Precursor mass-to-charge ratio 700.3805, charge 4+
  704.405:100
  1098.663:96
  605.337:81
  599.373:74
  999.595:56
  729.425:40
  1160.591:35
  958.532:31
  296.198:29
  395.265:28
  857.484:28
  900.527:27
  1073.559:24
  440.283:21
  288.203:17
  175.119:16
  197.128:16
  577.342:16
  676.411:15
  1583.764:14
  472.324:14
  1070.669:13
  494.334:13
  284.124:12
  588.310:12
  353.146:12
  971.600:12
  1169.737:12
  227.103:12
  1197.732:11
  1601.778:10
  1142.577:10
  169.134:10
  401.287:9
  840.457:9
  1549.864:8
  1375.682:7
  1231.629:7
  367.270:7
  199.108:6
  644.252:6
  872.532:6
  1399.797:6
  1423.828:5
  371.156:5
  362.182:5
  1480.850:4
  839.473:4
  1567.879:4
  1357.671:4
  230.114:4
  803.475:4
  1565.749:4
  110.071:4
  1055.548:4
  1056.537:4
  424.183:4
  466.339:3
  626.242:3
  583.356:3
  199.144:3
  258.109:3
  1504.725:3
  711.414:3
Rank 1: (+304.21)-YHVPVVVVPEGSASDTQEQAILR, very high, 99%
Matched intensity: 94% | Bond coverage: 19 of 22 | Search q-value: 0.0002 | Protein: Dolichyl-diphosphooligosaccharide--protein glycosyltransferase subunit 2 (Rpn2, P25235) | Precursor neutral mass: 2797.493 Da | Residues the ladder does not order: Y1-H2, P4-V5, E18-Q19
Explained peaks: 175.119 [y1+], 288.203 [y2+], 401.287 [y3+], 472.324 [y4+], 729.425 [y6+], 857.484 [y7+], 958.532 [y8+], 1073.559 [y9+], 1160.591 [y10+], 1231.629 [y11+], 1375.682 [y13+], 1504.725 [y14+], 1601.778 [y15+], 605.337 [b2+], 704.405 [b3+], 900.527 [b5+], 999.595 [b6+], 1098.663 [b7+], 1197.732 [b8+], 599.373 [b8++], 1423.828 [b10+], 1480.850 [b11+], 1567.879 [b12+], 583.356 [y5-NH3+], 711.414 [y6-H2O+], 839.473 [y7-H2O+], 840.457 [y7-NH3+], 1055.548 [y9-H2O+], 1056.537 [y9-NH3+], 1142.577 [y10-H2O+], 1357.671 [y13-H2O+], 1583.764 [y15-H2O+], 1549.864 [b12-H2O+], 440.283 [a1+], 577.342 [a2+], 676.411 [a3+], 872.532 [a5+], 971.600 [a6+], 1070.669 [a7+], 1169.737 [a8+], 169.134 [int. VP-CO], 197.128 [int. VP], 199.108 [int. PE-CO], 199.144 [int. VV], 227.103 [int. PE], 230.114 [int. TQ], 258.109 [int. QE], 284.124 [int. PEG], 296.198 [int. VPV], 371.156 [int. PEGS], 395.265 [int. VPVV], 494.334 [int. PVVVV], 110.071 [imm. H]

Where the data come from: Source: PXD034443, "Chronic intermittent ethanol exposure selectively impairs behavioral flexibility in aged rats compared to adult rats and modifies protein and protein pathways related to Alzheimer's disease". Organism(s): Rattus norvegicus. Digestion enzyme: trypsin. The measurements were made on Q Exactive HF.